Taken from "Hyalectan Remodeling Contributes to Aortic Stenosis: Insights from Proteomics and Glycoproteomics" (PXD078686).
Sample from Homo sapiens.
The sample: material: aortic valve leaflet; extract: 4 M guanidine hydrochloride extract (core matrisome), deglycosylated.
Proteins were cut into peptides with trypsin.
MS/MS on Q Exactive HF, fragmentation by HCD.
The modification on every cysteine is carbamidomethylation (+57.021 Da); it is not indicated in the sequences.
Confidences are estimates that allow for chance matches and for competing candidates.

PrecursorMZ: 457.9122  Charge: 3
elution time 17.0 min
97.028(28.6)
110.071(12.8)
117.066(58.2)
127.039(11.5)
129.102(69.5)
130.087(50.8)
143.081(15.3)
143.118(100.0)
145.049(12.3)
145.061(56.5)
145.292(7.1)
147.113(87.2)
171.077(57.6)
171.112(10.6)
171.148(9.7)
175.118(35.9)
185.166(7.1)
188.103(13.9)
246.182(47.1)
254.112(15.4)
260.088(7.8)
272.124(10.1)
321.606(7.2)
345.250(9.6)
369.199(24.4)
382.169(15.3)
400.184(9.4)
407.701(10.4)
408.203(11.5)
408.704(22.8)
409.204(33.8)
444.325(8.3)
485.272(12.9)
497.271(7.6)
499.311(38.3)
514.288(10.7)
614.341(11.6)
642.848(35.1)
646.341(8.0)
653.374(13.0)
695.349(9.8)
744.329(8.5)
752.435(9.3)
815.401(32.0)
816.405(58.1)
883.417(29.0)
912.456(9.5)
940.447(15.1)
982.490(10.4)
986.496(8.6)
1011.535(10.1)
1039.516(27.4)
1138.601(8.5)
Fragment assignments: 117.07 is a(2) | 129.10 is y(1)-18 | 130.09 is y(1)-17 | 145.06 is b(2) | 147.11 is y(1) | 246.18 is y(2) | 260.09 is b(3) | 345.25 is y(3) | 444.33 is y(4) | 499.31 is y(9)(2+) | 614.34 is y(11)(2+) | 642.85 is y(12)(2+) | 744.33 is b(7)
Suggested sequence: SGDDVRNPSVVVK (high)
Intensity explained: 39%; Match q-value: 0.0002; Order not fixed by the main ion series: V5-N7, P8-S9